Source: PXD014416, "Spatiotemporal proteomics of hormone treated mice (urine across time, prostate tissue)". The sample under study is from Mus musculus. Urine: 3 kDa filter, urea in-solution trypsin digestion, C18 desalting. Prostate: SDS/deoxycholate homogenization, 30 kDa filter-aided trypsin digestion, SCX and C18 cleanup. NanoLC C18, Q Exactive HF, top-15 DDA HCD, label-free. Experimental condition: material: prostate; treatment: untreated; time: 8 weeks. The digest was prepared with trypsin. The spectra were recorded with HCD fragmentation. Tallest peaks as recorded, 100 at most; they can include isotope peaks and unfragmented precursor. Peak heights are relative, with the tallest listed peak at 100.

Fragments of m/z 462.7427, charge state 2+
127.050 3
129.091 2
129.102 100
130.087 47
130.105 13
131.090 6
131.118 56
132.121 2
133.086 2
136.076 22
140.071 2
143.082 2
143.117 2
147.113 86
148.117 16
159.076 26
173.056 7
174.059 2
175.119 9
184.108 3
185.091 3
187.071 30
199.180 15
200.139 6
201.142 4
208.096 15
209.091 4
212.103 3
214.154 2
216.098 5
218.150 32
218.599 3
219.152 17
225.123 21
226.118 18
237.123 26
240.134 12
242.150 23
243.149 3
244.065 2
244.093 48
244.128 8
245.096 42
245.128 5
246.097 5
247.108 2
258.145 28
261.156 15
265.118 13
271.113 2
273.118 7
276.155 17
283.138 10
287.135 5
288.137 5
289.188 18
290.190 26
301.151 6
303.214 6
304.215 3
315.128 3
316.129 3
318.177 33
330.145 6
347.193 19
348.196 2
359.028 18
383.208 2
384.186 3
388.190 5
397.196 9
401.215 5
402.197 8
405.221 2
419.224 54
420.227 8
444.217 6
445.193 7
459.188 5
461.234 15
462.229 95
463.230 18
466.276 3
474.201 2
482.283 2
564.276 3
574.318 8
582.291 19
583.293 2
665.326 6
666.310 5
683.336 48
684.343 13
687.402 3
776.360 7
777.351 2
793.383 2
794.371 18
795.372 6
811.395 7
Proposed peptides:
#1 LQTYTGNK (secure, 99%)
Matched intensity: 44%
Bonds covered: 7 of 7
Protein's organism: Mus musculus
Measured neutral mass: 923.471 Da
Termini: one end was not made by the enzyme
Order not fixed by the main ion series: none
Assigned peaks:
mz,ion
129.102,y1-H2O
147.113,y1
419.224,y4
683.336,y6
130.087,y1-NH3
318.177,y3
242.150,b2
136.076,immonium Y
225.123,b2-NH3
582.291,y5
794.371,y7-NH3
148.117,y1 iso1
261.156,y2
684.343,y6 iso1
130.105,y1-H2O iso1
397.196,y7-H2O^2+
244.128,y2-NH3
402.197,y4-NH3
420.227,y4 iso1
273.118,int(TGN)
811.395,y7
795.372,y7-NH3 iso1
665.326,y6-H2O
131.090,y1-NH3 iso1
301.151,y3-NH3
401.215,y4-H2O
666.310,y6-NH3
564.276,y5-H2O
583.293,y5 iso1
214.154,a2
793.383,y7-H2O